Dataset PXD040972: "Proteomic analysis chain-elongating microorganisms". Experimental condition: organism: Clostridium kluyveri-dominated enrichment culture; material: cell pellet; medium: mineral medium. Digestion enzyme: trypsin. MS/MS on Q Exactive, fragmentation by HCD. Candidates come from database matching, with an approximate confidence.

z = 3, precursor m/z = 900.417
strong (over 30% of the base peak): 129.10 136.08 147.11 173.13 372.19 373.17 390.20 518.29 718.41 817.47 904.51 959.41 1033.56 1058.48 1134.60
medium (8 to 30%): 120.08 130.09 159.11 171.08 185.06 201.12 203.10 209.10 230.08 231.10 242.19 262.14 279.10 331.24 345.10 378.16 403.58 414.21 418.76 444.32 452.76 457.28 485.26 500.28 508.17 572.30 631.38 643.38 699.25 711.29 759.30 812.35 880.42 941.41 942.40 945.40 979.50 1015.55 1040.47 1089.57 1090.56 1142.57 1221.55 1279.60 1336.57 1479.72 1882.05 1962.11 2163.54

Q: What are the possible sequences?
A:
  ISDEEHTFVYDNDTESVSIKQDK: 0.99

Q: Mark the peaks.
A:
  120.08 immonium F
  129.10 y1-H2O
  130.09 y1-NH3
  136.08 immonium Y
  147.11 y1
  173.13 a2
  201.12 b2
  203.10 TE-CO internal
  230.08 DN internal
  231.10 TE internal
  242.19 IK internal
  262.14 y2
  279.10 YD internal
  345.10 DND internal
  372.19 y3-H2O
  373.17 y3-NH3
  390.20 y3
  452.76 y8 2+
  457.28 SIKQ internal
  500.28 y4-H2O
  508.17 YDND internal
  518.29 y4
  631.38 y5
  711.29 b6
  718.41 y6
  812.35 b7
  817.47 y7
  904.51 y8
  941.41 b8-H2O
  959.41 b8
  1015.55 y9-H2O
  1033.56 y9
  1040.47 b9-H2O
  1058.48 b9
  1134.60 y10
  1221.55 b10
  1336.57 b11

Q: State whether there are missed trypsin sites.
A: Missed sites: 1, after K20.

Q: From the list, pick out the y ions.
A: y1, y2, y3, y4, y5, y6, y7, y8, y9 and y10.

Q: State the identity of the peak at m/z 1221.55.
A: That's b10 at m/z 1221.55, in other words the first 10 residues (ISDEEHTFVY), charge 1+.

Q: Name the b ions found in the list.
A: b2, b6, b7, b8, b9, b10 and b11.